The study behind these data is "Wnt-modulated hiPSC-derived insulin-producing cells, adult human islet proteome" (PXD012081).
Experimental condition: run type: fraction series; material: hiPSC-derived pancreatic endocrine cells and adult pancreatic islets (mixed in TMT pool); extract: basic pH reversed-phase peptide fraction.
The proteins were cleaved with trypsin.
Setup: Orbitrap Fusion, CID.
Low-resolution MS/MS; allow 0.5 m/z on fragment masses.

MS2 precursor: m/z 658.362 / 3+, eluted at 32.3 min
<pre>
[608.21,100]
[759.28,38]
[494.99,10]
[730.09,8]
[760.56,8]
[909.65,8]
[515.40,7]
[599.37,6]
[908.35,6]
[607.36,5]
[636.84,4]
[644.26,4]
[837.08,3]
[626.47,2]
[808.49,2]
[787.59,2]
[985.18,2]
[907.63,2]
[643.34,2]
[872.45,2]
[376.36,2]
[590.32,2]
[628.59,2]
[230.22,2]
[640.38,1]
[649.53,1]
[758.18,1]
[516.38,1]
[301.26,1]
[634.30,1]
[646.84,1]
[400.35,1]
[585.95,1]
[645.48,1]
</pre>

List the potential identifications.
(tmt)-AVDEDPENQTLRK(tmt)
Chance of being right: 99%

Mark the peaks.
494.99: y6 2+; 608.21: y8 2+; 644.26: b4; 730.09: y10 2+; 759.28: b5; 787.59: y11 2+; 837.08: y12 2+; 985.18: b7

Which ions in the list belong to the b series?
b4, b5 and b7.

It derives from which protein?
Kinesin-associated protein 3 (KIFAP3, Q92845), residues 247 to 259.

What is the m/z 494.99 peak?
Identity of m/z 494.99: y6 2+ - the last 6 residues (NQTLRK), charge 2+.